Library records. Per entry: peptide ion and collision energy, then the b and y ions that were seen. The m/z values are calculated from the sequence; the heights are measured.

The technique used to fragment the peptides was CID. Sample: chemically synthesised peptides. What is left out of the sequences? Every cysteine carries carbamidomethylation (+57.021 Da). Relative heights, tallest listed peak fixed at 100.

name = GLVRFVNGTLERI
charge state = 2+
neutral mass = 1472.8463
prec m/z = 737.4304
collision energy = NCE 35
288.203:14 (y2)
426.282:14 (b4)
671.883:50 (b12^2)
672.419:100 (b6)
688.399:71 (y6)
786.462:21 (b7)
802.442:21 (y7)
901.510:21 (y8)
944.531:14 (b9)
1048.579:36 (y9)
1057.615:14 (b10)
1186.658:43 (b11)

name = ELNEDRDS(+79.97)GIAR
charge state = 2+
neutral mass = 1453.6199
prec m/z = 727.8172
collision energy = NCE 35
243.134:3 (b2)
246.156:15 (y2)
349.647:1 (y6^2)
357.177:6 (b3)
359.240:10 (y3)
379.177:54 (b6^2)
416.262:100 (y4)
427.698:27 (y7^2)
436.691:23 (b7^2)
485.211:86 (y8^2)
486.219:11 (b4)
548.701:5 (b9^2)
549.732:5 (y9^2)
583.260:76 (y5)
601.246:23 (b5)
605.243:11 (b10^2)
606.754:45 (y10^2)
640.761:8 (b11^2)
663.296:67 (y11^2)
698.287:28 (y6)
757.348:17 (b6)
854.388:74 (y7)
872.374:60 (b7)
969.415:18 (y8)
1039.373:6 (b8)
1096.394:2 (b9)
1098.458:4 (y9)
1209.478:11 (b10)
1212.500:1 (y10)
1280.516:15 (b11)
1325.585:3 (y11)

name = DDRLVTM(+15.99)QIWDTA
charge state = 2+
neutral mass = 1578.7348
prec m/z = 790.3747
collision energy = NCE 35
306.130:1 (y3)
387.162:2 (b3)
492.209:8 (y4)
500.246:2 (b4)
544.774:5 (b9^2)
599.315:23 (b5)
605.293:2 (y5)
637.814:13 (b10^2)
675.348:2 (y11^2)
695.327:28 (b11^2)
700.362:4 (b6)
733.352:9 (y6)
745.851:100 (b12^2)
847.398:8 (b7)
880.387:2 (y7)
975.456:4 (b8)
981.435:15 (y8)
1080.503:1 (y9)
1088.541:37 (b9)
1193.587:1 (y10)
1274.620:15 (b10)
1389.647:5 (b11)

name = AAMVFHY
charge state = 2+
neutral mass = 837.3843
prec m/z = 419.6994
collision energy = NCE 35
143.081:18 (b2)
182.081:6 (y1)
274.122:19 (b3)
319.140:10 (y2)
329.163:2 (b6^2)
348.662:80 (y5^2)
373.190:33 (b4)
384.181:3 (y6^2)
466.208:65 (y3)
520.259:3 (b5)
565.277:55 (y4)
657.318:9 (b6)
696.317:100 (y5)
767.354:4 (y6)

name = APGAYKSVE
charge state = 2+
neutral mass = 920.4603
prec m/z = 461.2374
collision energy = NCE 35
148.060:4 (y1)
169.097:5 (b2)
226.119:4 (b3)
247.129:2 (y2)
297.156:6 (b4)
377.193:2 (y7^2)
387.711:3 (b8^2)
425.719:100 (y8^2)
588.314:3 (b6)
625.319:13 (y5)
675.346:1 (b7)
696.356:3 (y6)
753.378:23 (y7)
774.414:10 (b8)
850.430:1 (y8)

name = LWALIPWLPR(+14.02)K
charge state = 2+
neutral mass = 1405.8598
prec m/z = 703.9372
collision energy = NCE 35
300.171:4 (b2)
371.208:11 (b3)
405.753:4 (y6^2)
414.282:6 (y3)
462.295:1 (y7^2)
484.292:23 (b4)
518.837:4 (y8^2)
527.366:2 (y4)
554.355:4 (y9^2)
597.376:26 (b5)
630.884:4 (b10^2)
647.395:10 (y10^2)
694.429:80 (b6)
713.446:6 (y5)
810.498:100 (y6)
880.508:2 (b7)
923.583:8 (y7)
993.592:2 (b8)
1036.667:3 (y8)
1090.645:1 (b9)
1107.704:4 (y9)

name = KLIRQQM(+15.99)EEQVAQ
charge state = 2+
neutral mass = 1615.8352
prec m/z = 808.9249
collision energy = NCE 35
355.270:1 (b3)
445.241:2 (y4)
457.766:1 (b7^2)
511.371:4 (b4)
586.808:3 (b9^2)
639.430:4 (b5)
650.838:41 (b10^2)
700.372:100 (b11^2)
735.890:89 (b12^2)
744.877:7 (y12^2)
767.489:10 (b6)
850.361:2 (y7)
914.524:4 (b7)
978.420:2 (y8)
1043.567:8 (b8)
1106.478:1 (y9)
1172.609:8 (b9)
1262.579:2 (y10)
1300.668:4 (b10)
1375.663:1 (y11)
1399.736:3 (b11)
1470.773:2 (b12)
1488.748:1 (y12)

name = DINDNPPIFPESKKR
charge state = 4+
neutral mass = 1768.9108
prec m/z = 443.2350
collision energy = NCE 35
229.118:10 (b2)
259.674:2 (y4^2)
367.885:2 (y9^3)
372.722:3 (y6^2)
400.236:23 (y10^3)
431.309:1 (y3)
476.593:4 (y12^3)
502.798:5 (y8^2)
514.607:100 (y13^3)
518.341:1 (y4)
551.324:19 (y9^2)
552.302:15 (y14^3)
572.231:8 (b5)
599.851:18 (y10^2)
656.872:10 (y11^2)
669.284:1 (b6)

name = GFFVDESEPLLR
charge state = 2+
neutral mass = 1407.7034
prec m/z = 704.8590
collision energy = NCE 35
205.097:1 (b2)
288.203:5 (y2)
352.166:32 (b3)
401.287:2 (y3)
451.234:20 (b4)
498.340:100 (y4)
529.280:3 (y9^2)
566.261:12 (b5)
602.814:45 (y10^2)
627.382:35 (y5)
676.348:1 (y11^2)
695.304:41 (b6)
714.414:47 (y6)
782.336:17 (b7)
843.457:26 (y7)
911.378:45 (b8)
958.484:95 (y8)
1008.431:2 (b9)
1057.552:32 (y9)
1121.515:7 (b10)
1204.621:4 (y10)
1234.599:18 (b11)

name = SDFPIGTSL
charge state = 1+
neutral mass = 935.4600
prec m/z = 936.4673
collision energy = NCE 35
350.135:2 (b3)
377.203:2 (y4)
447.187:11 (b4)
490.287:1 (y5)
560.271:30 (b5)
587.340:100 (y6)
617.293:12 (b6)
718.341:50 (b7)
734.408:34 (y7)
805.373:32 (b8)

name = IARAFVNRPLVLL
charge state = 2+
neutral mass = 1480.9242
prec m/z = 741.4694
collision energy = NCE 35
245.186:2 (y2)
341.230:2 (b3)
412.267:6 (b4)
464.777:8 (b8^2)
513.304:2 (b9^2)
535.840:2 (y9^2)
554.391:7 (y5)
559.335:7 (b5)
569.846:5 (b10^2)
571.358:2 (y10^2)
619.380:12 (b11^2)
649.409:8 (y11^2)
658.404:7 (b6)
675.922:17 (b12^2)
684.927:100 (y12^2)
710.492:10 (y6)
772.446:5 (b7)
824.535:8 (y7)
923.604:10 (y8)
928.548:7 (b8)
1070.672:19 (y9)
1141.709:3 (y10)

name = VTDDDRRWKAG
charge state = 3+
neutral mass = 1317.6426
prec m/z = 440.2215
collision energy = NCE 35
201.123:4 (b2)
387.230:55 (y6^2)
429.707:1 (b7^2)
431.177:4 (b4)
444.744:4 (y7^2)
502.257:9 (y8^2)
522.747:1 (b8^2)
546.204:10 (b5)
559.771:59 (y9^2)
586.794:4 (b9^2)
610.294:100 (y10^2)

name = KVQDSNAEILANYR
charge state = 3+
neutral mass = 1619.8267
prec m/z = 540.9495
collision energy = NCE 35
175.119:1 (y1)
226.616:1 (y3^2)
318.677:15 (y5^2)
338.182:6 (y2)
356.229:3 (b3)
372.188:4 (b7^2)
375.219:15 (y6^2)
436.709:19 (b8^2)
439.740:2 (y7^2)
452.225:33 (y3)
471.256:3 (b4)
475.259:3 (y8^2)
493.251:57 (b9^2)
523.262:100 (y4)
532.280:10 (y9^2)
549.793:16 (b10^2)
558.288:1 (b5)
585.312:35 (b11^2)
633.310:8 (y11^2)
636.346:55 (y5)
642.333:6 (b12^2)
672.331:4 (b6)
697.339:1 (y12^2)
723.865:2 (b13^2)
743.368:8 (b7)
746.873:6 (y13^2)
749.430:16 (y6)
872.411:30 (b8)
878.473:2 (y7)
985.495:22 (b9)